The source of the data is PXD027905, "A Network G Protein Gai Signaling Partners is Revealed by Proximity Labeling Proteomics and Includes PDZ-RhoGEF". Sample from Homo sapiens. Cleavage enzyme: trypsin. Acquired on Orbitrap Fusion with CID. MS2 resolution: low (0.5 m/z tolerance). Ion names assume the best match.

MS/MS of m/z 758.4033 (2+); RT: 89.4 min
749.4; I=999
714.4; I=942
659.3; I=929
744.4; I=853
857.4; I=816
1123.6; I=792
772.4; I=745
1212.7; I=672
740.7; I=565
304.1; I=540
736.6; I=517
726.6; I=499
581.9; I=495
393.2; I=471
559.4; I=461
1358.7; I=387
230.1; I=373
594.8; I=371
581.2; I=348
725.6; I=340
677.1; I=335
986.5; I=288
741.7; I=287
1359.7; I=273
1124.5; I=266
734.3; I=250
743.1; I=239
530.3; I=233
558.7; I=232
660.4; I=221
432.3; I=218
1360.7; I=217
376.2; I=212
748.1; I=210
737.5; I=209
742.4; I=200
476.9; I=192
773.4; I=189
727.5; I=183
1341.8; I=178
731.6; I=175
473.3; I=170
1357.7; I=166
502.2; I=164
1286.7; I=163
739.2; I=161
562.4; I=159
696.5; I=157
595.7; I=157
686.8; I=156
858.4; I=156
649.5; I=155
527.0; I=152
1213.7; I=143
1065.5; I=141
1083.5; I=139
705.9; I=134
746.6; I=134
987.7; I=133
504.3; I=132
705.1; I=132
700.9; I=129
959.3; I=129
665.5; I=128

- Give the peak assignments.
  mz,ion
304.1,y2
393.2,b1
502.2,a2
530.3,b2
562.4,y9²⁺
659.3,b3
660.4,b3+i
744.4,y6
749.4,parent-H2O²⁺
772.4,b4
773.4,b4+i
857.4,y7
858.4,y7+i
986.5,y8
987.7,y8+i
1065.5,b7-H2O
1083.5,b7
1123.6,y9
1124.5,y9+i
1212.7,b8
1213.7,b8+i
1341.8,b9

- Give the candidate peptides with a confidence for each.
  1. (tmt)-YHELPTLEER, probability 0.99

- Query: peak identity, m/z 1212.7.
  m/z 1212.7, ion b8, the first 8 residues (YHELPTLE), charge 1+.

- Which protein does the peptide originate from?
  Nectin-2 (NECTIN2, Q92692), residues 454 to 463.

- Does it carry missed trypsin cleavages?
  None were missed.